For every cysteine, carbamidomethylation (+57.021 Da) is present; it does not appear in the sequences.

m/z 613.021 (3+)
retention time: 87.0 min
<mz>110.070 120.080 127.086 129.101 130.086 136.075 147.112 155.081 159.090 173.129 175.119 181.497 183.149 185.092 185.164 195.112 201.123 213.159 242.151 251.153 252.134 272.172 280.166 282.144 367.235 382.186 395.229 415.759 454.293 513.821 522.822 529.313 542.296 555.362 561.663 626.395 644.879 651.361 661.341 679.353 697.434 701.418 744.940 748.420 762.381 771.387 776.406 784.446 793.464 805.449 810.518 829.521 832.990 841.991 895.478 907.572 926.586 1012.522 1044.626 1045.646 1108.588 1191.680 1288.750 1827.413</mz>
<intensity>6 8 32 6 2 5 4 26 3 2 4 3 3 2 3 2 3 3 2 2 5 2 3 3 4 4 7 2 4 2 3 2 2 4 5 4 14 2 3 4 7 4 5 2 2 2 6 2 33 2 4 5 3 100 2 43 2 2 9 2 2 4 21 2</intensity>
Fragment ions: y1 at 175.119, y2 at 272.172, y5 at 555.362, y6 at 626.395, y7 at 697.434, y8 at 810.518, y9 at 907.572, y9++ at 454.293, y10 at 1044.626, y10++ at 522.822, y12 at 1288.750, y12++ at 644.879, y13++ at 701.418, y14++ at 744.940, y15++ at 793.464, y15+++ at 529.313, y16++ at 841.991, y16+++ at 561.663, b2 at 155.081, b3 at 252.134, y16-H2O++ at 832.990, a2 at 127.086, SL-CO internal at 173.129, PS internal at 185.092, PP internal at 195.112, SL internal at 201.123, AGI internal at 242.151, PPS internal at 282.144, PFH internal at 382.186, PPSL internal at 395.229, PSLPF internal at 542.296, PSLPFH internal at 679.353, Imm-H at 110.070, Imm-F at 120.080
Possible peptides: {"GPPPSLPFHPLAAGILPR": "99%"}
PTMs: none
Cleavages seen: 13 of 17
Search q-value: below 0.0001
Protein: WD domain, G-beta repeat-containing protein (TGME49_228100, S8EXY8)
Taxon: Toxoplasma gondii
Order not shown by the fragments: G1-P2, P7-F8, G14-L16

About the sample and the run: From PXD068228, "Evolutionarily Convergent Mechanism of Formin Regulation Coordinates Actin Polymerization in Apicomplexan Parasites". The sample was taken from Toxoplasma gondii ME49. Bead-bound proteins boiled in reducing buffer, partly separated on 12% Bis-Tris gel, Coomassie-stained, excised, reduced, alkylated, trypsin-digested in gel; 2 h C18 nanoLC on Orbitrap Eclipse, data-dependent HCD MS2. The sample: strain: ME49; extract: in-gel tryptic digest. Proteolysis was carried out with trypsin. MS instrument: Orbitrap Eclipse.